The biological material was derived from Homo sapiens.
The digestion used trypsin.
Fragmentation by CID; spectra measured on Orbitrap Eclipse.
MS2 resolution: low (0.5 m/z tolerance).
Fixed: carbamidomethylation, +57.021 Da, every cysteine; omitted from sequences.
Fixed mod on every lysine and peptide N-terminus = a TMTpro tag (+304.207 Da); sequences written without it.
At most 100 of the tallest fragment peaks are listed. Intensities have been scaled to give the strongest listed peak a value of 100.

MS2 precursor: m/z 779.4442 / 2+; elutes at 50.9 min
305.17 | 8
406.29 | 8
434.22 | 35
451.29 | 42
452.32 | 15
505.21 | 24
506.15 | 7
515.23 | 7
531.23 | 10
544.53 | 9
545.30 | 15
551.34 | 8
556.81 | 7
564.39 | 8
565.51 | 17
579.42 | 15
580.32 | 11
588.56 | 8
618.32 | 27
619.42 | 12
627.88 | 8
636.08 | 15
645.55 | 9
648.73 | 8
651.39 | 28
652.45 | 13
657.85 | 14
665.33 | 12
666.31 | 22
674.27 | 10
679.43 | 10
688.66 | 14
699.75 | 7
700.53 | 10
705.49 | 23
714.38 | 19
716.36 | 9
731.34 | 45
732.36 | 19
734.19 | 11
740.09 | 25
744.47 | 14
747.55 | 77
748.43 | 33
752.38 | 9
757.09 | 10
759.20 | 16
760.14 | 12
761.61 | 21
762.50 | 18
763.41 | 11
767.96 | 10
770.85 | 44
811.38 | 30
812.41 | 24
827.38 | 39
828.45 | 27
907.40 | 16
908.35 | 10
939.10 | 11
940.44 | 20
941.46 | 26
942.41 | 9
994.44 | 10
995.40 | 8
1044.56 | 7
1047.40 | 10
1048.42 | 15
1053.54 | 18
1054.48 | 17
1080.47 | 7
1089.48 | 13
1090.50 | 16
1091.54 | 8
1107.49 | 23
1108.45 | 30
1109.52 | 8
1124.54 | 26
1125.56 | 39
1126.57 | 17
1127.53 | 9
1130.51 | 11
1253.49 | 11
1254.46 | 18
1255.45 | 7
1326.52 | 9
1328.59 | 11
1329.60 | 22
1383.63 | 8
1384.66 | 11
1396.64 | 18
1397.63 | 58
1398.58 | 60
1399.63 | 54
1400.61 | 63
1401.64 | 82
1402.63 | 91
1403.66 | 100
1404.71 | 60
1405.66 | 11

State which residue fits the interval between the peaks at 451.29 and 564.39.
With a residue mass of 113.08, leucine or isoleucine (L/I) matches the gap of 113.10.

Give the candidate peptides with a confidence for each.
EALECSLK, firm, 99%

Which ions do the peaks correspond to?
451.29 → y1+
564.39 → y2+
651.39 → y3+
811.38 → y4+
940.44 → y5+
1053.54 → y6+
1124.54 → y7+
434.22 → b1+
505.21 → b2+
618.32 → b3+
907.40 → b5+
994.44 → b6+
1107.49 → b7+
1089.48 → b7-H2O+
770.85 → precursor-H2O++
452.32 → y1+ isotope
506.15 → b2+ isotope
619.42 → b3+ isotope
652.45 → y3+ isotope
908.35 → b5+ isotope

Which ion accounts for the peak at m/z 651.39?
m/z 651.39 is assigned as y3+, that is, the last 3 residues (SLK), charge 1+.

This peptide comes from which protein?
Endoplasmic reticulum transmembrane helix translocase (ATP13A1, Q9HD20), residues 707 to 714.

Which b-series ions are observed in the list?
b1, b2, b3, b5, b6 and b7.